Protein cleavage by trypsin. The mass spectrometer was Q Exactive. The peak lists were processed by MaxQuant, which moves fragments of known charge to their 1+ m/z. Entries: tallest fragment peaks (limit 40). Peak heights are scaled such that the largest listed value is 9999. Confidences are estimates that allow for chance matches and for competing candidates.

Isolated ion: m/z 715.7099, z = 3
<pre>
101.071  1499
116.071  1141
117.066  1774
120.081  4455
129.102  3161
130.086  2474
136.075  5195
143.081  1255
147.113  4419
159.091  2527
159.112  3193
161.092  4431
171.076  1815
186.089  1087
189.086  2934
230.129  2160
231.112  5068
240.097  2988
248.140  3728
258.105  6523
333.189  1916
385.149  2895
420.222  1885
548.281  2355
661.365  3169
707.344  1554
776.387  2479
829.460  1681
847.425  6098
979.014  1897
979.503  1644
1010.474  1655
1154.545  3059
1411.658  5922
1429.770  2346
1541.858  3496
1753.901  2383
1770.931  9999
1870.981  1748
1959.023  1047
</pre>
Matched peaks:
| m/z | ion |
|---|---|
| 147.11 | y1 |
| 1541.86 | y13 |
| 1770.93 | y15 |
| 979.01 | y17²⁺ |
| 189.09 | b2 |
| 129.10 | y1-H2O |
| 130.09 | y1-NH3 |
| 1753.90 | y15-NH3 |
| 171.08 | b2-H2O |
| 258.11 | b3-H2O |
| 161.09 | a2 |
| 101.07 | imm(Q) |
Putative peptide: TSSVNDTEVRGEQLLQQIK (confidence 0.60) or anything else (confidence 0.40)
Precursor neutral mass: 2144.108 Da